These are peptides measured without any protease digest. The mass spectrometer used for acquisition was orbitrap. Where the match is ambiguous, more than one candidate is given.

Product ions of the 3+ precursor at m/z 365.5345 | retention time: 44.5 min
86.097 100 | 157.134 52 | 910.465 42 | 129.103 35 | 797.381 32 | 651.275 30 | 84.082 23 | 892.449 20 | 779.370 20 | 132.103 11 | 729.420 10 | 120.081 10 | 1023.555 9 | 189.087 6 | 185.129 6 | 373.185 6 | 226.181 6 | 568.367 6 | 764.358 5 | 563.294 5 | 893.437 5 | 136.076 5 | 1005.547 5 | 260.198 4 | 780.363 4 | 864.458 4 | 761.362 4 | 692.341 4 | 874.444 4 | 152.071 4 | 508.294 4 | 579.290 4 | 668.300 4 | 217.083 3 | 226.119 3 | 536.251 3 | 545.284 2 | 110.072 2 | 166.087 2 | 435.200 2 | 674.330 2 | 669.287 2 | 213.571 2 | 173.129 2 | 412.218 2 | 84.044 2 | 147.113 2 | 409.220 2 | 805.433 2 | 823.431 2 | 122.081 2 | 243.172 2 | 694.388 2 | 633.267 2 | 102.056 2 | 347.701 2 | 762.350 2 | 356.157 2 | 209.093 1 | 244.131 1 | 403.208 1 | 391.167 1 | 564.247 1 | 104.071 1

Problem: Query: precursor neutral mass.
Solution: First m/z − 1.00728, then × 3: 1093.582 Da.

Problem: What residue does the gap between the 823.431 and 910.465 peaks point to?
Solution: They sit 87.034 apart, and that matches serine (S) (residue mass 87.032).

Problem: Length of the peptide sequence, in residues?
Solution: Its length is 9 residues.

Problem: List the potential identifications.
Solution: ALSERYDKL
Probability correct: 0.99

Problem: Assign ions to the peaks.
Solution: 132.103: y1, 260.198: y2, 694.388: y5, 347.701: y5^2, 823.431: y6, 412.218: y6^2, 910.465: y7, 1023.555: y8, 185.129: b2, 243.172: y2-NH3, 805.433: y6-H2O, 403.208: y6-H2O^2, 892.449: y7-H2O, 893.437: y7-NH3, 1005.547: y8-H2O, 157.134: a2, 189.087: SE-CO internal, 217.083: SE internal, 244.131: DK internal, 373.185: SER internal, 435.200: RYD internal, 536.251: SERY internal, 563.294: RYDK internal, 564.247: ERYD internal, 84.044: imm E-H2O, 84.082: imm K-NH3, 86.097: imm L/I, 102.056: imm E, 136.076: imm Y

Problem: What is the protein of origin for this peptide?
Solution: E3 ubiquitin-protein ligase Midline-1 (MID1, O15344), residues 211 to 219.

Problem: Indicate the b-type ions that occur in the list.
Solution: b2.

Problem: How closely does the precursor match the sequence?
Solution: Computed m/z 365.5329, giving +4.5 ppm error.

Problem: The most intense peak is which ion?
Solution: m/z 86.097, ion imm L/I, the immonium ion of leucine or isoleucine.